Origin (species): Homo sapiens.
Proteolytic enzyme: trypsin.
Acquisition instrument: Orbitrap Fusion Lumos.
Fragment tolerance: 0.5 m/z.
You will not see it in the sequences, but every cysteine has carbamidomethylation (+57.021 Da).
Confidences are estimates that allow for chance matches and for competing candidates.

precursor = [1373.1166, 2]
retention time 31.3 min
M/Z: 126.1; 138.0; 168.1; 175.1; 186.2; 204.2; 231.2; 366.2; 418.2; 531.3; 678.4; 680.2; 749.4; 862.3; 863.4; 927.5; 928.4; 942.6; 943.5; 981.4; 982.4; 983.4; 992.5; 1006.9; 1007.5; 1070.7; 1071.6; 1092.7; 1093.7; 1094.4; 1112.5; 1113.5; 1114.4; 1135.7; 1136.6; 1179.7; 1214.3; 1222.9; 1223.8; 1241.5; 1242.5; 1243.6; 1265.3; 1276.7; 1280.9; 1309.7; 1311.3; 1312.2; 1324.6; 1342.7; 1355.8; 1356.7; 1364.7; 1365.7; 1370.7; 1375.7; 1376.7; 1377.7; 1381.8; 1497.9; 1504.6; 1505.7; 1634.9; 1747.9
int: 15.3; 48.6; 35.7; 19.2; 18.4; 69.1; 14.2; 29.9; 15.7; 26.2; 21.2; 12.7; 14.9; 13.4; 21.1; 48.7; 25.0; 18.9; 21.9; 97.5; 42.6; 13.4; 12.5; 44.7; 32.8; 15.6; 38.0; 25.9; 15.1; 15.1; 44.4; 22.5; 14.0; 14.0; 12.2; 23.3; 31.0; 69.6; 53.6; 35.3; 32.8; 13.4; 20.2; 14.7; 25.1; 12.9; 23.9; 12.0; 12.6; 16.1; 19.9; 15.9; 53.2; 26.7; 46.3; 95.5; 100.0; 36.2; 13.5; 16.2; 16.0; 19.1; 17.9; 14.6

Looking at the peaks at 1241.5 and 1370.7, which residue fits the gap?
With a residue mass of 129.0, glutamate (E) matches the gap of 129.2.

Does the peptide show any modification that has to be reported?
No, none.

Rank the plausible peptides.
GEDSSEEKHLEEPGETQNAFLNER (0.99)

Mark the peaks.
175.1 → y1
418.2 → y3
531.3 → y4
678.4 → y5
749.4 → y6
863.4 → y7
1092.7 → y9
1375.7 → y12
1504.6 → y13
942.6 → y16++
1006.9 → y17++
1135.7 → y19++
1222.9 → y21++
862.3 → b8
1112.5 → b10
1241.5 → b11
1370.7 → b12
981.4 → b9-H2O
982.4 → b9-H2O iso1
1093.7 → y9 iso1
1113.5 → b10 iso1
1242.5 → b11 iso1
1376.7 → y12 iso1

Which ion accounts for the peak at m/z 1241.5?
The ion observed at m/z 1241.5 is b11. It represents the first 11 residues (GEDSSEEKHLE), charge 1+.

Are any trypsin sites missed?
1 in total, after K8.